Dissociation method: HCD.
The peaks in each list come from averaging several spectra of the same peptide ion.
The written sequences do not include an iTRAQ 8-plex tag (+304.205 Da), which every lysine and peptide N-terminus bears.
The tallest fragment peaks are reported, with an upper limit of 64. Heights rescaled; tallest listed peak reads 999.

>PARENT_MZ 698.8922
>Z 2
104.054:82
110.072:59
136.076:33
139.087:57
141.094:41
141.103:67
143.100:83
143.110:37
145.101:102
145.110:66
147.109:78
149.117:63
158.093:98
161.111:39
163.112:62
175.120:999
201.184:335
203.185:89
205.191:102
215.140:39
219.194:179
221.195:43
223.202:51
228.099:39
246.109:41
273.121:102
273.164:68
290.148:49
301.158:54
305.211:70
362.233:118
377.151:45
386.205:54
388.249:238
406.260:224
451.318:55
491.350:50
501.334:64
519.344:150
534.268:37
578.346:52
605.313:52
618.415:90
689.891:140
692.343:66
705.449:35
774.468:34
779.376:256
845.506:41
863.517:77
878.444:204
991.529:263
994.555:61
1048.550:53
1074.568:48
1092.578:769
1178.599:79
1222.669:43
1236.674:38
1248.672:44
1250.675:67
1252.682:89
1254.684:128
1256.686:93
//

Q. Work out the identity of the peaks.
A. 104.054 is immonium M, 158.093 is y1-NH3, 175.120 is y1, 228.099 is int. SSA-H2O, 246.109 is int. SSA, 273.121 is y2-NH3, 290.148 is y2, 305.211 is cleaved tag, 377.151 is int. SSAM, 386.205 is y3-NH3, 406.260 is b1, 491.350 is a2, 501.334 is b2-H2O, 519.344 is b2, 534.268 is y4, 605.313 is y5, 618.415 is b3, 689.891 is parent-H2O++, 692.343 is y6, 705.449 is b4, 774.468 is b5-H2O, 779.376 is y7, 845.506 is b6-H2O, 863.517 is b6, 878.444 is y8, 991.529 is y9, 994.555 is b7, 1222.669 is b9

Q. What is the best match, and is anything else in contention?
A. TLVSSAMIDR (0.99)

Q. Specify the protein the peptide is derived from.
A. Phosphoglucomutase (pgm, P36938), residues 348 to 357.